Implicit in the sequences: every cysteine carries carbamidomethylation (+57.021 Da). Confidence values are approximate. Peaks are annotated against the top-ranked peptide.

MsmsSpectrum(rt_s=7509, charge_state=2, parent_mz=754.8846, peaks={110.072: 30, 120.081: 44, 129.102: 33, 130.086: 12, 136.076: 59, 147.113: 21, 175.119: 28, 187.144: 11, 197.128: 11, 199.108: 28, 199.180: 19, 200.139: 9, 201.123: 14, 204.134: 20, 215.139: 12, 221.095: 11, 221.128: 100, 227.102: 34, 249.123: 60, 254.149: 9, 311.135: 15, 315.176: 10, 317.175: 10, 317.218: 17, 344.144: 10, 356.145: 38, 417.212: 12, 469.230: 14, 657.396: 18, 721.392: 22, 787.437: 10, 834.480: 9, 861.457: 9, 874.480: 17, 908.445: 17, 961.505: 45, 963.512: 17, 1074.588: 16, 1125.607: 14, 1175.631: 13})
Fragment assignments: {"immonium F": 120.08, "y1-H2O": 129.10, "y1-NH3": 130.09, "y1": 147.11, "y2": 204.13, "a2": 221.13, "b2": 249.12, "y3": 317.22, "int PEE": 356.15, "b4": 417.21, "int PEEI": 469.23, "y7-CH4SO": 657.40, "y7": 721.39, "y8": 834.48, "y9": 963.51, "y11-CH4SO": 1125.61}
Suggested sequence: TFAPEEISAM[+15.9949]VLGK (99%)
Modified residues: oxidation on M10 | Share of listed intensity explained: 50% | Bonds covered: 8 of 13 | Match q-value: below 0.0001 | From protein: Putative heat shock protein 70 (Hsp70) (G4V910) | Position in protein: 135-148

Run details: Organism(s): Schistosoma mansoni. Conditions of this sample: material: male head; time: adult, 45 days after mouse infection; sex: male. Peptides were generated by digestion with trypsin.